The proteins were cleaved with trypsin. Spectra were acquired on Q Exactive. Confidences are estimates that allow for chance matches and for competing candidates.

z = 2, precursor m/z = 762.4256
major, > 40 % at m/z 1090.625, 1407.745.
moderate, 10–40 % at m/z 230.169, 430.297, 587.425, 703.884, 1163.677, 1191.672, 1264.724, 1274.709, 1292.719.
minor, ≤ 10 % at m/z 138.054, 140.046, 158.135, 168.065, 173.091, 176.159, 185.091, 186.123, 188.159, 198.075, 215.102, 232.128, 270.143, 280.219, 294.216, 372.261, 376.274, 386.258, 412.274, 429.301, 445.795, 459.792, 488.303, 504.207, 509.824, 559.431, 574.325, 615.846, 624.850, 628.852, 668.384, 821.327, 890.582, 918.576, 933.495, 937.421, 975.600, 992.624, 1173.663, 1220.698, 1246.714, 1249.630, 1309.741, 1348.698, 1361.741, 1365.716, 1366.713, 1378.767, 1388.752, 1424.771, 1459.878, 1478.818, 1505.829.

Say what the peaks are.
int. PS: 185.091
y2-NH3: 215.102
intact tag: 230.169
y2: 232.128
b5++: 488.303
int. PSFGD: 504.207
a1: 559.431
b1: 587.425
b9++: 703.884
a4: 890.582
b4: 918.576
y9: 937.421
b5: 975.600
b6: 1090.625
a7: 1163.677
b7-H2O: 1173.663
b7: 1191.672
a8: 1264.724
b8-H2O: 1274.709
b8: 1292.719
b9-H2O: 1388.752

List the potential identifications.
(tmt)-K(tmt)PSFGDTTNV
Reliability: 99%
Also possible: nothing close

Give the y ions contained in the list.
y2 and y9.

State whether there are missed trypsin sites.
No site was missed.

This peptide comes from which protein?
EF-hand domain-containing protein (NEMVEDRAFT_v1g160849, A7RN85), residues 894 to 903.